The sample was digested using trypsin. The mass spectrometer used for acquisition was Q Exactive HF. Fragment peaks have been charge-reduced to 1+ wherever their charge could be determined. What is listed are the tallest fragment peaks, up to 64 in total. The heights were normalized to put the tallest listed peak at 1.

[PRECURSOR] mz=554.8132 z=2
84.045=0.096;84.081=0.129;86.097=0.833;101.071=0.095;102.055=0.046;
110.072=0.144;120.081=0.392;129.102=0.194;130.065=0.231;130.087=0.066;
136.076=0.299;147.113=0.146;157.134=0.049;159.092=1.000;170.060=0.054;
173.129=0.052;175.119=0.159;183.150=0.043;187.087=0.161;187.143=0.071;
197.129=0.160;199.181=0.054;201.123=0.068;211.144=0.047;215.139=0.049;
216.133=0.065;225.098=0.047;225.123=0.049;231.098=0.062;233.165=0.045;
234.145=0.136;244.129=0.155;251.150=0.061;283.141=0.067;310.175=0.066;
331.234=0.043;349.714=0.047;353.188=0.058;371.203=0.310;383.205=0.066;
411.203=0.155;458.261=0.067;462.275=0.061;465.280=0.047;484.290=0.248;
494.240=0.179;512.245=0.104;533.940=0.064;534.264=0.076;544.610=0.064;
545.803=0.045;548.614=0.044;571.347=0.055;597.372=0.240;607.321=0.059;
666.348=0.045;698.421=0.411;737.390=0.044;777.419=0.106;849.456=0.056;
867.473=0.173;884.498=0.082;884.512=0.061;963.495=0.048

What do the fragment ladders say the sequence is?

The precursor at m/z 554.8132 with charge 2+ has a neutral mass of 1107.612 Da.

Stepping through the y ions from the C-terminus, beginning from water plus a proton (19.018):
y1 147.113: +128.095 = K
y2 234.145: +87.032 = S
y3 371.203: +137.058 = H
y4 484.290: +113.087 = L/I
y5 597.372: +113.082 = L/I
y6 698.421: +101.049 = T
y7 884.498: +186.077 = W
What remains between the final y ion and the whole peptide (MH+)? 224.12 = a stretch that the mass alone does not identify

b series (read from the N-terminus; start 1.007, a proton):
b? 225.123: +224.116 = a stretch that the mass alone does not identify
b? 411.203: +186.080 = W
b? 512.245: +101.042 = T

Partial sequence: [gap 224.116]WTLLHSK. L = Leu or Ile.

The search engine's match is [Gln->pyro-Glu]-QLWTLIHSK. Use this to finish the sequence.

[Gln->pyro-Glu]-QL weighs 224.116, for the gap of 224.116.
Calculated mass 1107.608 Da; observed 1107.612 Da.

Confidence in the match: 0.99
Fragment assignments:
84.045  a1
84.081  immonium K-17
86.097  immonium L/I
101.071  immonium Q
110.072  immonium H
129.102  y1-18
130.087  y1-17
147.113  y1
159.092  immonium W
187.143  int(TL-28)
197.129  a2
215.139  int(TL)
216.133  y2-18
225.098  int(HS)
225.123  b2
234.145  y2
251.150  int(IH)
349.714  y6^2+
371.203  y3
383.205  a3
411.203  b3
465.280  int(TLIH)
484.290  y4
494.240  b4-18
512.245  b4
545.803  precursor-18^2+
597.372  y5
607.321  b5-18
698.421  y6
867.473  y7-17
884.498  y7